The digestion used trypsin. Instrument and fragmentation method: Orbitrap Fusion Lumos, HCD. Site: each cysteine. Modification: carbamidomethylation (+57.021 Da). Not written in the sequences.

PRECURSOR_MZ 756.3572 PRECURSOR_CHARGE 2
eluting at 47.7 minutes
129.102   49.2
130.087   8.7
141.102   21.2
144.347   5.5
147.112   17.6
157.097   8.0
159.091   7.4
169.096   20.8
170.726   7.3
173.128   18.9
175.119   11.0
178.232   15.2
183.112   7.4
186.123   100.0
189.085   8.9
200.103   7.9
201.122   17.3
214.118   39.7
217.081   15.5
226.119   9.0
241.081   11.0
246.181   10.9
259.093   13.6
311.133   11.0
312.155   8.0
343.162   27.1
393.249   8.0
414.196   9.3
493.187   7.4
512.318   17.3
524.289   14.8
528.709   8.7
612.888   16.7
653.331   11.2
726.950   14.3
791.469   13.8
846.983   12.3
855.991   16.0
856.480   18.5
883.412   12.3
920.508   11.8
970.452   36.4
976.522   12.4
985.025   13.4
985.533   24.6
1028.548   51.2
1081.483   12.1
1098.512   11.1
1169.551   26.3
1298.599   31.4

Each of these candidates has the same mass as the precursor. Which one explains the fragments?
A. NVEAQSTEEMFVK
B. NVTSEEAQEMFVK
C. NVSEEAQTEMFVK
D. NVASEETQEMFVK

The peptide is NVEAQSTEEMFVK (A). Ion types: b and y; matched: 13 for A, 7 for B, 7 for C and 7 for D.

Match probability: 99%
Assignments:
147.112 → y1+
246.181 → y2+
393.249 → y3+
524.289 → y4+
653.331 → y5+
883.412 → y7+
970.452 → y8+
1098.512 → y9+
1169.551 → y10+
1298.599 → y11+
214.118 → b2+
343.162 → b3+
414.196 → b4+
129.102 → y1-H2O+
130.087 → y1-NH3+
1081.483 → y9-NH3+
186.123 → a2+
189.085 → int ST
200.103 → int AQ
241.081 → int EE-H2O
259.093 → int EE